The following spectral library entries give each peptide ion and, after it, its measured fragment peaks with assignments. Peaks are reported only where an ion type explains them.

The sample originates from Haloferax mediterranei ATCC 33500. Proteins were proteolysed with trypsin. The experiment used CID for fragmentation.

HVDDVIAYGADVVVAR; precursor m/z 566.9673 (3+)
72.080/44% imm V
86.097/45% imm L/I
136.075/100% imm Y
175.120/11% y1
221.092/6% internal-YG
244.092/17% internal-GAD
292.130/9% internal-AYG
340.173/16% b6++
345.226/10% y3
375.694/18% b7++
444.289/35% y4
457.217/11% b8++
467.193/9% b4
475.266/14% y9++
485.736/16% b9++
543.363/10% y5
561.289/9% parent-NH3+++
658.385/30% y6
679.347/23% b6
729.418/16% y7
750.380/44% b7
786.440/29% y8
949.504/10% y9
1020.555/7% y10
Match probability: 99%